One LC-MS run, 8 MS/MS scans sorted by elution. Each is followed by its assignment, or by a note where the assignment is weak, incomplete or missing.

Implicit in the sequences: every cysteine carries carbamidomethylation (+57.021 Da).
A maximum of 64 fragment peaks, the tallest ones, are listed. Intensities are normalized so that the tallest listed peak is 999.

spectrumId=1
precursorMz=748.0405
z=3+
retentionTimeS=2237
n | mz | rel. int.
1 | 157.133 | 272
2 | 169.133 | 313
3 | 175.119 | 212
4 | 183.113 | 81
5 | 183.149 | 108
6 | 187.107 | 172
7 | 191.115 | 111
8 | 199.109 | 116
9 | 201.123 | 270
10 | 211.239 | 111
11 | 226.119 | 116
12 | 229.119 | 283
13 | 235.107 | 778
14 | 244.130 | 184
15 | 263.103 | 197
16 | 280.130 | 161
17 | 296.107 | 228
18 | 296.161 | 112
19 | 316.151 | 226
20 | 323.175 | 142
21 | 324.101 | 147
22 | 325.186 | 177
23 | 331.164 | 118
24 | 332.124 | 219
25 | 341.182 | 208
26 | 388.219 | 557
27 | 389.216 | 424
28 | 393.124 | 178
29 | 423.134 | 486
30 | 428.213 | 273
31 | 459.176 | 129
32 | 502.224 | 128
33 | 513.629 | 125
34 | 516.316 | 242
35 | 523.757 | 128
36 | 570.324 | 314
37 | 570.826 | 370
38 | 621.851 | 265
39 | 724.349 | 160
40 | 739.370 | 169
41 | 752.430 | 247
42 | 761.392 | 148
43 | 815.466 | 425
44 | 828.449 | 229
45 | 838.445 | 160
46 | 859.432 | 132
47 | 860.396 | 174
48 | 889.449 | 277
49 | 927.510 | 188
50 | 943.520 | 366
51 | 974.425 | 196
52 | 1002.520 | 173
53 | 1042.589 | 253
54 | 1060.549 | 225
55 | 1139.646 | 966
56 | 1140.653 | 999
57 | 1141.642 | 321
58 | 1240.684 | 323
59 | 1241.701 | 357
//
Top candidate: DFCYSVEVTPVQGEIKPGSK at M+2
Estimated confidence: strong, 90%
Bond coverage: 9 of 19; From protein: PTS system, glucitol/sorbitol-specific, IIA component (ANACAC_00267, B0M9P5); Taxon: Anaerostipes caccae
Ions assigned: 235.11 = a2, 263.10 = b2, 316.15 = int(SVE), 325.19 = int(PVQ), 388.22 = y4, 423.13 = b3, 428.21 = int(QGEI), 516.32 = y5, 570.32 = y11++, 570.83 = y11++ 13C, 815.47 = y8, 943.52 = y9, 1042.59 = y10, 1139.65 = y11, 1140.65 = y11 13C, 1240.68 = y12

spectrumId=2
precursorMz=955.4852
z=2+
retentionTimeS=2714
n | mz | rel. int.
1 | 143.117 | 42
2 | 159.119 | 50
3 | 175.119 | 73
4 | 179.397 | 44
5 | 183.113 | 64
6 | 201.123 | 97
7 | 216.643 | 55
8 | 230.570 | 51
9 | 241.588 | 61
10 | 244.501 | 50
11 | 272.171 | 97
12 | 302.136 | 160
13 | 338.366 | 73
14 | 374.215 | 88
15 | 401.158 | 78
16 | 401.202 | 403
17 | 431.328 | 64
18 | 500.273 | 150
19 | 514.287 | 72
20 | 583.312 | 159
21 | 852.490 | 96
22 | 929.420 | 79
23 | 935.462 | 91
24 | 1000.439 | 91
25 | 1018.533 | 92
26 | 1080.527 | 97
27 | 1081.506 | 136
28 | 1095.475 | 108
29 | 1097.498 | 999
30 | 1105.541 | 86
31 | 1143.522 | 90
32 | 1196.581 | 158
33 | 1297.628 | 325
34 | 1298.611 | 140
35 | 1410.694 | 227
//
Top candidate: unknown

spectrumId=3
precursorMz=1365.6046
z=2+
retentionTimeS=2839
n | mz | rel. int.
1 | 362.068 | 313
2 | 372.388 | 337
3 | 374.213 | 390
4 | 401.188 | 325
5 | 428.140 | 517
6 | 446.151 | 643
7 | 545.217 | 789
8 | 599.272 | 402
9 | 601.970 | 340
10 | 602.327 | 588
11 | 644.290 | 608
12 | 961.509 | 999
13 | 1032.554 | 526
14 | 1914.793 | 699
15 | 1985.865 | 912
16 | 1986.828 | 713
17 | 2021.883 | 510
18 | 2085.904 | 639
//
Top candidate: SGDADVVVAGGCEN(+0.98)M(+15.99)SMAPYVLDQAR at M+1
Estimated confidence: moderate, 70%
Alternative assignments: SGDADVVVAGGCENM(+15.99)SMAPYVLDQAR at M+2 - very weak, 10%; SGDADVVVAGGCENMSM(+15.99)APYVLDQAR at M+2 - very weak, 5%
From protein: Acetyl-CoA acetyltransferase (ANACAC_00256, B0M9N4); Taxon: Anaerostipes caccae
Ions assigned (best match): 374.21 = y3, 428.14 = b5-H2O, 446.15 = b5, 545.22 = b6, 602.33 = y5, 644.29 = b7, 961.51 = y8, 1032.55 = y9, 1986.83 = y18, 2085.90 = y19

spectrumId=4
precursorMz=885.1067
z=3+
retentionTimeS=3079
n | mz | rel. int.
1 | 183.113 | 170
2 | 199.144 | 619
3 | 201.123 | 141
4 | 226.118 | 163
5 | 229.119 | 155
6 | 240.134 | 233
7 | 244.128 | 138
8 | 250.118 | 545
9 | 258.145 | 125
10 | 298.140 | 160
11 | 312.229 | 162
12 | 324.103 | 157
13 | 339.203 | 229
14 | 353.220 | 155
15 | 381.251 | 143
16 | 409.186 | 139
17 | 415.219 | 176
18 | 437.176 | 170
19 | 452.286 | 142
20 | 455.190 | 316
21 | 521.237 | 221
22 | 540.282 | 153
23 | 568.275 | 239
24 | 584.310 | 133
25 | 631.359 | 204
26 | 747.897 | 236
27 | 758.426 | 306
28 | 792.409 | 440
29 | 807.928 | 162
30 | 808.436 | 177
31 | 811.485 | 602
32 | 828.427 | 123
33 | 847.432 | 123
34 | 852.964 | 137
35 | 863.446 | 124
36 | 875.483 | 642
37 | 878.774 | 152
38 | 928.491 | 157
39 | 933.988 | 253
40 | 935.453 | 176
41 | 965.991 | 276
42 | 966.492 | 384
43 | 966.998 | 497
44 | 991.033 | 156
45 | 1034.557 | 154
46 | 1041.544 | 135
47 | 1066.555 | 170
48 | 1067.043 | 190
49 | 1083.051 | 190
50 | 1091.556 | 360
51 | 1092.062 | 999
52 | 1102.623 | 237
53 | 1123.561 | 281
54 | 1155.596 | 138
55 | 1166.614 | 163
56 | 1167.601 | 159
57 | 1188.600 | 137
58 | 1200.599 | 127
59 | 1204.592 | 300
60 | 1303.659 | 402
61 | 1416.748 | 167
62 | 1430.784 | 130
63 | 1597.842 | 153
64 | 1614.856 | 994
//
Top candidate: N(+0.98)YKDSIYCIGSALGPHPFPLM(+15.99)VR at M+1
Estimated confidence: weak, 50%
Alternative assignments: NYKDSIYCIGSALGPHPFPLM(+15.99)VR at M+2 - very weak, 25%
The extra dalton could be deamidation or an isotope peak.
Ions assigned (best match): 631.36 = y5, 747.90 = y14++, 811.49 = y7-CH4SO, 875.48 = y7, 878.77 = p-H2O+++, 933.99 = y17-CH4SO++, 965.99 = y17++, 966.49 = y17++ 13C, 967.00 = y17++ 13C2, 1091.56 = y20-CH4SO++, 1092.06 = y20-CH4SO++ 13C, 1102.62 = y10-CH4SO, 1123.56 = y20++, 1166.61 = y10, 1430.78 = y14-CH4SO

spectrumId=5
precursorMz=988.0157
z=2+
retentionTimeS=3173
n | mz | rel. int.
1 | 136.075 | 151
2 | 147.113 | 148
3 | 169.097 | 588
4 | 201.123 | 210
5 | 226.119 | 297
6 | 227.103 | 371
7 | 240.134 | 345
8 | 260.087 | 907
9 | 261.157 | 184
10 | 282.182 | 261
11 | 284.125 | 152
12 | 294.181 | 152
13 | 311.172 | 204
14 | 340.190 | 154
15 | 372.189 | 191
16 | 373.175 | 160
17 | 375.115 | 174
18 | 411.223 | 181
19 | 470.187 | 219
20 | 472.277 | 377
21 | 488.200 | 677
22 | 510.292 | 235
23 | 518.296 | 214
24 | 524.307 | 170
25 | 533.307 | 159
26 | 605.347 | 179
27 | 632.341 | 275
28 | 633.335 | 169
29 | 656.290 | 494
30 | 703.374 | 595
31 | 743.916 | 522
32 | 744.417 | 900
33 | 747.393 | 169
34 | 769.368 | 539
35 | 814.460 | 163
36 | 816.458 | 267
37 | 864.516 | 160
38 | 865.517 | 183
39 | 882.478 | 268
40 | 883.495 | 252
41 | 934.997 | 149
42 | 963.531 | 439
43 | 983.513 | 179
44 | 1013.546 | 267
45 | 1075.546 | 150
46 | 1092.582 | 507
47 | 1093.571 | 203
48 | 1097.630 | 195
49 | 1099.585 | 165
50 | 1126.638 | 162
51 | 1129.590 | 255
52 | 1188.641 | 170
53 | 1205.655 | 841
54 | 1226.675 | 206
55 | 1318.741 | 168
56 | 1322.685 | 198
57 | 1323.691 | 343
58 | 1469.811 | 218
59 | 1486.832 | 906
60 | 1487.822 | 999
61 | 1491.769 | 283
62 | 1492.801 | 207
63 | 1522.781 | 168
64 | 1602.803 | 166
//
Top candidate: SGDLDPAILEFIANKENK at M+1
Estimated confidence: very strong, 99%
Bond coverage: 13 of 17; From protein: Acetate kinase (ackA, B0M9X0); Taxon: Anaerostipes caccae
Ions assigned: 147.11 = y1, 169.10 = int(PA), 260.09 = b3, 261.16 = y2, 282.18 = int(PAI), 284.13 = int(DPA), 372.19 = y3-H2O, 373.18 = b4, 470.19 = b5-H2O, 488.20 = b5, 518.30 = y4, 524.31 = int(PAILE), 632.34 = y5, 656.29 = b7, 703.37 = y6, 743.92 = y13++, 744.42 = y13++ 13C, 769.37 = b8, 816.46 = y7, 935.00 = y17-H2O++, 963.53 = y8, 1075.55 = y9-NH3, 1092.58 = y9, 1188.64 = y10-NH3, 1205.66 = y10, 1318.74 = y11, 1469.81 = y13-NH3, 1486.83 = y13

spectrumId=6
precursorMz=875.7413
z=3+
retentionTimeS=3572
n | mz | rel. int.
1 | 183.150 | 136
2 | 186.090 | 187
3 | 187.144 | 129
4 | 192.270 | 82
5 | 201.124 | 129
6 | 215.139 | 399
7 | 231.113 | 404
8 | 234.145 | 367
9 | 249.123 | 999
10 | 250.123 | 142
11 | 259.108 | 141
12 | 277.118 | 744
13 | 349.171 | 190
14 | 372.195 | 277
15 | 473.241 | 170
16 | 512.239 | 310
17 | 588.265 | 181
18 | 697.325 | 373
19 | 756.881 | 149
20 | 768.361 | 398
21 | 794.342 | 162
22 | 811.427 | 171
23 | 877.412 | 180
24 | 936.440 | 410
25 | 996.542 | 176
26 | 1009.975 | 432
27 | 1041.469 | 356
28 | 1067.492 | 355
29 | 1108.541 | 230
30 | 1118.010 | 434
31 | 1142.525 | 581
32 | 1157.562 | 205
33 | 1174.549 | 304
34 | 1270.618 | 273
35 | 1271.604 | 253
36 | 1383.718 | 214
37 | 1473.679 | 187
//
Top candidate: EFLTDFTEEELKTCIANAYDSK at M+1
Estimated confidence: very strong, 99%
Bond coverage: 15 of 21; From protein: Threonine synthase (thrC, B0MBY8); Taxon: Anaerostipes caccae
Ions assigned: 186.09 = int(AN), 187.14 = int(LT-CO), 215.14 = int(LT), 234.15 = y2, 249.12 = a2, 259.11 = b2-H2O, 277.12 = b2, 349.17 = y3, 372.20 = b3-H2O, 473.24 = b4-H2O, 512.24 = y4, 588.27 = b5-H2O, 697.33 = y6, 756.88 = y13++, 768.36 = y7, 877.41 = y15-NH3++, 936.44 = y16++, 1009.98 = y17++, 1041.47 = y9, 1067.49 = y18++, 1118.01 = y19++, 1142.53 = y10, 1174.55 = y20++, 1270.62 = y11, 1383.72 = y12

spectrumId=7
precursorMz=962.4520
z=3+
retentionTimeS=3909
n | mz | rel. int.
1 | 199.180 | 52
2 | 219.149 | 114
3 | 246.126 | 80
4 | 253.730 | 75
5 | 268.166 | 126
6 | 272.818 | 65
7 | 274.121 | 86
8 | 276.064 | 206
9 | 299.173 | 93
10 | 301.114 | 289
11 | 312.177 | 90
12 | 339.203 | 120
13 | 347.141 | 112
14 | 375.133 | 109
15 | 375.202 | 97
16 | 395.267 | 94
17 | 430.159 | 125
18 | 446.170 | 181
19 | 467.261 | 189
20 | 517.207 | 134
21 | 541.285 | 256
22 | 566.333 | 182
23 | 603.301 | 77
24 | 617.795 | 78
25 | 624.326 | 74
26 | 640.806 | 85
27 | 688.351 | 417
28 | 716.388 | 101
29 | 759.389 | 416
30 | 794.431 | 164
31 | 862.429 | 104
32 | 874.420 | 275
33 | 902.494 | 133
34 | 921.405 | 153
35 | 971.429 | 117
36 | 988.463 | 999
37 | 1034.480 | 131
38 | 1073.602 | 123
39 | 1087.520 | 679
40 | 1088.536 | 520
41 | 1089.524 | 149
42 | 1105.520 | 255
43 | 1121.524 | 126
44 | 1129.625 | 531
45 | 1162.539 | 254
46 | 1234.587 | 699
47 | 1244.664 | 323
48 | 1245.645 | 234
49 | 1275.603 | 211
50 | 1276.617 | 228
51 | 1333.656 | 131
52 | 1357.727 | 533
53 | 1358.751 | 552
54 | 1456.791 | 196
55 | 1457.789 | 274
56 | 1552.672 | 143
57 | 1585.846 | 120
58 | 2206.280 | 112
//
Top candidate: NGEEFSKELAGLCDVFVNDAFGTAHR at M+2
Estimated confidence: very strong, 99%
Bond coverage: 16 of 25; From protein: Phosphoglycerate kinase (pgk, B0MGD2); Taxon: Anaerostipes caccae
Ions assigned: 246.13 = int(LC-CO), 274.12 = int(LC), 276.06 = int(CD), 301.11 = b3, 312.18 = y2, 375.13 = int(CDV), 430.16 = b4, 446.17 = int(GLCD), 541.29 = y5, 617.80 = y11++, 688.35 = y6, 759.39 = y7, 874.42 = y8, 921.41 = b8, 971.43 = y9-NH3, 988.46 = y9, 1034.48 = b9, 1087.52 = y10, 1105.52 = b10, 1162.54 = b11, 1234.59 = y11, 1275.60 = b12, 1276.62 = b12 13C, 1333.66 = y12

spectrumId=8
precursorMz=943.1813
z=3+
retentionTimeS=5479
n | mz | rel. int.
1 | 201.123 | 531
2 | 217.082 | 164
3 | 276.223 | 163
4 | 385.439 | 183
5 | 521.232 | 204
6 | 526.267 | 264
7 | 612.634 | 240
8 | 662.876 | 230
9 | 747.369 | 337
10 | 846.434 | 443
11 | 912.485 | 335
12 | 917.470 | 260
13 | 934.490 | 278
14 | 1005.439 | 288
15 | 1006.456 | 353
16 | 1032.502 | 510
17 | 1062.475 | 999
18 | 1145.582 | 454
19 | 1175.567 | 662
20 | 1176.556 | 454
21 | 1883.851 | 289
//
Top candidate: ISVINNLLDKVDTLIIGGGMAYTFMK at M+1
Estimated confidence: weak, 60%
Ions assigned: 201.12 = b2, 526.27 = y4, 662.88 = b12++, 1005.44 = y9, 1062.48 = y10, 1175.57 = y11

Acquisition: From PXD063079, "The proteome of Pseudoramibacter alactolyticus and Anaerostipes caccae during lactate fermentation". Species in the dataset: Anaerostipes caccae and Pseudoramibacter alactolyticus. The sample was digested using trypsin. MS/MS on Q Exactive, fragmentation by HCD.